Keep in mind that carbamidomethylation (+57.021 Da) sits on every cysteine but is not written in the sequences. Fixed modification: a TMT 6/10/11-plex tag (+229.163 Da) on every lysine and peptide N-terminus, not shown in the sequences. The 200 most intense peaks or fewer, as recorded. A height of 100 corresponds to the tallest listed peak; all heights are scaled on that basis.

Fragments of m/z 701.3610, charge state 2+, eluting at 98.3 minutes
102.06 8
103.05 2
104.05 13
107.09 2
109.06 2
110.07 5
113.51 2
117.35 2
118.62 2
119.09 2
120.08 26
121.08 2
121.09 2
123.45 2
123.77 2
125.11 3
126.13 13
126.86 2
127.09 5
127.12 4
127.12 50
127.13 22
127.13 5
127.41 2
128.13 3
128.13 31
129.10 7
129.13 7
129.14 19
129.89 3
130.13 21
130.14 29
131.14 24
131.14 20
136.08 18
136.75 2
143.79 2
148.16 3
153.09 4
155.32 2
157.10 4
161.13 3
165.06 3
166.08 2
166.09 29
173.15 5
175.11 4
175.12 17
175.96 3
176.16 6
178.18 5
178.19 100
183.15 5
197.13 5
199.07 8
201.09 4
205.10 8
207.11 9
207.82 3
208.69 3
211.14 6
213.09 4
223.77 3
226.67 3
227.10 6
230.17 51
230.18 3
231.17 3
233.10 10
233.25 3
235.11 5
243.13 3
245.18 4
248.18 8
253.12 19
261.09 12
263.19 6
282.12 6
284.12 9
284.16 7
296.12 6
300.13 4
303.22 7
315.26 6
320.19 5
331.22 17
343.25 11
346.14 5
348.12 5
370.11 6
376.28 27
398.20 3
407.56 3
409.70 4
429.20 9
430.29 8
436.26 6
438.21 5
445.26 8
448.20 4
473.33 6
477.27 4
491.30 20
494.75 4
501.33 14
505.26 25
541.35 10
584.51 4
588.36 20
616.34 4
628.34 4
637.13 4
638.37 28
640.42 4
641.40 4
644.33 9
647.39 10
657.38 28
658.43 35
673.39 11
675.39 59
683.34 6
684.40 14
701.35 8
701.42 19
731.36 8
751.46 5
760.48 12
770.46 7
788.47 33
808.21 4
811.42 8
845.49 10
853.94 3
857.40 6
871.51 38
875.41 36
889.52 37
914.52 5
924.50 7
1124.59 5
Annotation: [(102.06, "Imm-E"), (104.05, "Imm-M"), (120.08, "Imm-F"), (121.08, "Imm-F M+1"), (126.13, "tag reporter"), (127.12, "tag reporter"), (127.12, "tag reporter"), (127.13, "tag reporter"), (127.13, "tag reporter"), (128.13, "tag reporter"), (128.13, "tag reporter"), (129.13, "tag reporter"), (129.14, "tag reporter"), (130.13, "tag reporter"), (130.14, "tag reporter"), (131.14, "tag reporter"), (131.14, "tag reporter"), (166.09, "y1"), (230.17, "tag ion"), (231.17, "tag ion M+1"), (235.11, "y2-H2O"), (253.12, "y2"), (315.26, "a1"), (343.25, "b1"), (348.12, "internal MES"), (430.29, "b2"), (473.33, "a3"), (501.33, "b3"), (588.36, "b4"), (647.39, "a5"), (657.38, "b5-H2O"), (675.39, "b5"), (760.48, "a6"), (770.46, "b6-H2O"), (788.47, "b6"), (871.51, "b7-H2O"), (889.52, "b7")]
Putative peptide: LSASSLTMESF (prob. 0.99)
Chemical formula: C58[13C]4H101N12[15N]O21S
Monoisotopic mass: 1400.7060 Da
Mass error: +1.0 ppm
Cleavages seen: 9 of 10
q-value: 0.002
Source protein: Heterogeneous nuclear ribonucleoprotein U (HNRNPU, Q00839)
Residues: 306-316
Species: Homo sapiens
Cleavage: one end was not made by the enzyme

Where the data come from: Organism(s): Homo sapiens. Proteolysis: trypsin. Fragmentation: HCD; instrument: Q Exactive.